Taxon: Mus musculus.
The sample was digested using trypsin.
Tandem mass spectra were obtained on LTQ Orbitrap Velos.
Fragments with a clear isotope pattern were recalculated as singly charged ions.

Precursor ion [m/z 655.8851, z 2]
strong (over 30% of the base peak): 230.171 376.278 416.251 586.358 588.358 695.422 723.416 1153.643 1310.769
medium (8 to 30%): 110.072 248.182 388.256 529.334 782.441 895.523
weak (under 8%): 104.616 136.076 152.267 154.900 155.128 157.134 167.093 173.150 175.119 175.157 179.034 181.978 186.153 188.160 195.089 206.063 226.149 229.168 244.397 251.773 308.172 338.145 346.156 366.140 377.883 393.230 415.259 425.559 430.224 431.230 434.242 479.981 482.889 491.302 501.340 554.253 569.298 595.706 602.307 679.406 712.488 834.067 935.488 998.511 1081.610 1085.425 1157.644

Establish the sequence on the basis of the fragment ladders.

Precursor at m/z 655.8851 and 2+, hence neutral mass 1309.756 Da.

y ladder from the C-terminus, baseline water + proton = 19.018:
y1 376.278: +357.260 = K(+229.16)
y2 491.302: +115.024 = D
y3 588.358: +97.056 = P
y5 782.441: +194.083 = a gap that may be G + H (this step gives no order)
y6 895.523: +113.082 = L/I
How far from the last y ion to MH+? 415.24 = W with the terminal +229.16

From a start of one proton (1.007), the b ions read from the N-terminal end:
b1 416.251: +415.244 = W with the terminal +229.16
b2 529.334: +113.083 = L/I
b3 586.358: +57.024 = G
b4 723.416: +137.058 = H
Spacing between the final b ion and MH+ minus water: 569.34 = residues not identified by this step

For the matched peptide, (+229.16)-WLGHPDK(+229.16), the calculated mass is 1309.755 Da. These steps cannot tell L from I.

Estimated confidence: 0.99
Fragment assignments: 110.072 [imm(H)], 167.093 [int(GH-CO)], 195.089 [int(GH)], 230.171 [cleaved tag], 308.172 [int(LGH)], 376.278 [y1], 388.256 [a1], 416.251 [b1], 491.302 [y2], 501.340 [a2], 529.334 [b2], 586.358 [b3], 588.358 [y3], 695.422 [a4], 723.416 [b4], 782.441 [y5], 895.523 [y6], 1310.769 [parent]